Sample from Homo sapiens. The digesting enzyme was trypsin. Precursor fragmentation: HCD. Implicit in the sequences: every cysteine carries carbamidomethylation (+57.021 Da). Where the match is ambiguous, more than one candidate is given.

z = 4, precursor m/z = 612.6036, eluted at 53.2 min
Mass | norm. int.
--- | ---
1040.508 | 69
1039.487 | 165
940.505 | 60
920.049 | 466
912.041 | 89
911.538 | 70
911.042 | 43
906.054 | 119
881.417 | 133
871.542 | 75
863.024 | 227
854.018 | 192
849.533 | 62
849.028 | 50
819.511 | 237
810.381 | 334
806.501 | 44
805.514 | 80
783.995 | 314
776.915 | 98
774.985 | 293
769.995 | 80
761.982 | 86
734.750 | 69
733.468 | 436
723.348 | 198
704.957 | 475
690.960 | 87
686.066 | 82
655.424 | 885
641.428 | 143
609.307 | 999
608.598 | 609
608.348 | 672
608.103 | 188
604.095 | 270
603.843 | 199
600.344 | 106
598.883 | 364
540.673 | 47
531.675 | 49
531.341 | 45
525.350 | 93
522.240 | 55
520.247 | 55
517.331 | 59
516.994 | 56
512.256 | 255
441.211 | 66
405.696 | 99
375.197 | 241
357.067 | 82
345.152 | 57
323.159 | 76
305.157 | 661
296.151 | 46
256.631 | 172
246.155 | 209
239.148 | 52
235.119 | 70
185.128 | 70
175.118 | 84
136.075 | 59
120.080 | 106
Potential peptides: {"VRGLQLRLLFLVGTASNPHEAR": "very high"}
Modifications: none; Elemental formula: C109H183N35O29; Calculated monoisotopic mass: 2446.3921 Da; Backbone bonds with an ion: 13 of 21; Source protein: N-acetyllactosaminide beta-1,3-N-acetylglucosaminyltransferase 3 (B3GNT3, Q9Y2A9); Location: 136-157; Organism: Homo sapiens; Measured neutral mass: 2446.385 Da
Fragment matches:
175.12  y1 +R
246.16  y2 +A
375.20  y3 +E
512.26  y4 +H
256.63  y4(2+)
609.31  y5 +P
305.16  y5(2+)
723.35  y6 +N
810.38  y7 +S
405.70  y7(2+)
881.42  y8 +A
441.21  y8(2+)
1039.49  y10 +GT
520.25  y10(2+)
525.35  b9(2+)
598.88  b10(2+) +F
655.42  b11(2+) +L
704.96  b12(2+) +V
733.47  b13(2+) +G
784.00  b14(2+) +T
819.51  b15(2+) +A
863.02  b16(2+) +S
920.05  b17(2+) +N
734.75  b20(3+) +PHE
296.15  y5-18(2+)
239.15  b2-17
120.08  b2-17(2+)
805.51  b7-18
806.50  b7-17
774.99  b14-18(2+)
854.02  b16-18(2+)
911.04  b17-18(2+)
911.54  b17-17(2+)
608.10  prec-18(4+)
608.35  prec-17(4+)
235.12  internal PH
608.60  prec-17(4+)+i
912.04  b17-17(2+)+i